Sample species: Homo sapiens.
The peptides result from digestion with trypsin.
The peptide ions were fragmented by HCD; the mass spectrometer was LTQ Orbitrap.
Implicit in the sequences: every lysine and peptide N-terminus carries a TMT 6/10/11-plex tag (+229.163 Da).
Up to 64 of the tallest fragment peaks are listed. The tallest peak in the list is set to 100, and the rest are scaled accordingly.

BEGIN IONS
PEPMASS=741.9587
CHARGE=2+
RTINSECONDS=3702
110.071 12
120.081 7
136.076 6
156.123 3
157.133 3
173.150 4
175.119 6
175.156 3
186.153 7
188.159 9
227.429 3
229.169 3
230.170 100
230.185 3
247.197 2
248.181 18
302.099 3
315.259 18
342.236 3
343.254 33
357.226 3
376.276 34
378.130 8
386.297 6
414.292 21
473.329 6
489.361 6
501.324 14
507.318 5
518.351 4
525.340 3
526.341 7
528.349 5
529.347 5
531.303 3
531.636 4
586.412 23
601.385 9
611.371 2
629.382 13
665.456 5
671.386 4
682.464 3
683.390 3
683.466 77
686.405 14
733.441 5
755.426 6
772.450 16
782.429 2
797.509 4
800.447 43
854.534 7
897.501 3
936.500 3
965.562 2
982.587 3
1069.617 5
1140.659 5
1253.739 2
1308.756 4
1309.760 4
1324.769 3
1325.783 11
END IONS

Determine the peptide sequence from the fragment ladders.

The precursor has m/z 741.9587 and charge 2+, which gives a neutral mass of 1481.903 Da.

For the y series, read from the C-terminus and start from water plus a proton (19.018):
y1 376.276: +357.258 = K(+229.16)
y2 489.361: +113.085 = L/I
y3 586.412: +97.051 = P
y4 683.466: +97.054 = P
y5 797.509: +114.043 = N
y6 854.534: +57.025 = G
y7 982.587: +128.053 = Q
y8 1069.617: +87.030 = S
y9 1140.659: +71.042 = A
Subtract the last y ion from the whole peptide (MH+): 342.25 = L/I with the terminal +229.16

Reading the b ions from the N-terminus, with a proton (1.007) as the start:
b1 343.254: +342.247 = L/I with the terminal +229.16
b2 414.292: +71.038 = A
b3 501.324: +87.032 = S
b4 629.382: +128.058 = Q
b5 686.405: +57.023 = G
b6 800.447: +114.042 = N
b7 897.501: +97.054 = P
Subtracting water and the last b ion from MH+: 567.40 = unidentified residues

Answer: the peptide is LASQGNPPLK, with calculated mass 1481.897 Da. Note that the steps do not separate L from I.

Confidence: near certain
Identified fragments: cleaved tag (230.170), y4 (683.466), b6 (800.447), y1 (376.276), b1 (343.254), y3 (586.412), b2 (414.292), a1 (315.259), a6 (772.450), b5 (686.405), b3 (501.324), b4 (629.382), a4 (601.385), y6 (854.534), a2 (386.297), a3 (473.329), y2 (489.361), y4-H2O (665.456), y8 (1069.617), p-NH3^2 (733.441), y9 (1140.659), y5 (797.509), b7 (897.501), y7 (982.587), b4-H2O (611.371), b6-H2O (782.429), y7-NH3 (965.562)